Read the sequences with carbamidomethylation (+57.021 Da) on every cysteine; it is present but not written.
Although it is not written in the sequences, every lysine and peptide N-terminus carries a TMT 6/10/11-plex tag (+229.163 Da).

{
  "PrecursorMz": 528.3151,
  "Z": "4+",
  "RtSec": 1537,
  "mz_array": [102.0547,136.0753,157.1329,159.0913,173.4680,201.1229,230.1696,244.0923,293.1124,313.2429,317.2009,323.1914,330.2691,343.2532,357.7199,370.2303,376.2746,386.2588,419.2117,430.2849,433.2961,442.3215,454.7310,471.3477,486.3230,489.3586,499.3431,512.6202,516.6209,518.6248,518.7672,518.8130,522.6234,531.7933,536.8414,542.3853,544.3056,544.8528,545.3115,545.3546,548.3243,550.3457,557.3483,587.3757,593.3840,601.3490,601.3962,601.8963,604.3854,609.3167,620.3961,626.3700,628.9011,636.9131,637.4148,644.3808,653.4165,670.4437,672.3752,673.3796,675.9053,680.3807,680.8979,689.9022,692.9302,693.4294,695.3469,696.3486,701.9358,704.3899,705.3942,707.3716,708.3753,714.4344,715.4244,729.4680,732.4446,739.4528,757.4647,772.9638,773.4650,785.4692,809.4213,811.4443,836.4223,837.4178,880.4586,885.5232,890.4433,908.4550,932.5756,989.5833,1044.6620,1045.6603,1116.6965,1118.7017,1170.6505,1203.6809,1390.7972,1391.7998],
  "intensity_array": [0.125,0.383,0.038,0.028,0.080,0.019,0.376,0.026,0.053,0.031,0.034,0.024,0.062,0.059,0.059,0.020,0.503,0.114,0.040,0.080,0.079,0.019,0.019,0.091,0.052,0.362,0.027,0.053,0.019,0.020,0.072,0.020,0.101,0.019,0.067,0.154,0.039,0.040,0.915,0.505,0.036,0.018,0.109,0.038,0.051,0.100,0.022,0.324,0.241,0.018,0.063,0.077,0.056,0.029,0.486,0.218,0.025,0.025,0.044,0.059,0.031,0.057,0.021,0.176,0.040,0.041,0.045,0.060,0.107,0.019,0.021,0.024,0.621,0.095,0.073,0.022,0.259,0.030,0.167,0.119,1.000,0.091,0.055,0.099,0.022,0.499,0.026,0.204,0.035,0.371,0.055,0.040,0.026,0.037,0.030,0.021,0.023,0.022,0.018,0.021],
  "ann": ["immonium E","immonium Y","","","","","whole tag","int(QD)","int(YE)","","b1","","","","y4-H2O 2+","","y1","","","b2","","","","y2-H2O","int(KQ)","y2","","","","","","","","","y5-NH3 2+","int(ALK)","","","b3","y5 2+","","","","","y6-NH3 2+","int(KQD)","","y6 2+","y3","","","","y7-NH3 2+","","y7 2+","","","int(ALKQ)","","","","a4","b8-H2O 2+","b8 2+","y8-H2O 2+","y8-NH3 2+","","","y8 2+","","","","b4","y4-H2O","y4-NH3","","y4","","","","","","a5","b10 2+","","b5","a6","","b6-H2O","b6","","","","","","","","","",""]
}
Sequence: SLDYEALKQDIK
Estimated confidence: 99%
Could also be: none
Modified residues: only the fixed ones | Molecular formula: C87[13C]12H163N18[15N]3O28 | Theoretical neutral mass: 2109.2290 Da | Backbone bonds with an ion: 11 of 11 | Protein: Catalase-peroxidase (katG, G0SFS6) | Taxon: Chaetomium thermophilum | Neutral mass: 2109.231 Da

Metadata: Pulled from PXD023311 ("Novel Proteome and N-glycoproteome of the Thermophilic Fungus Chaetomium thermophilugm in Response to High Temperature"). The sample was prepared from Thermochaetoides thermophila. The sample: strain: CGMCC 3.17990; material: mycelium; medium: CCM medium; time: 3 days growth; temperature: 30, 50 and 55 °C mixed in one TMT set; fraction: 4. Cleaved with trypsin. How were the spectra acquired? On Q Exactive Plus, using HCD.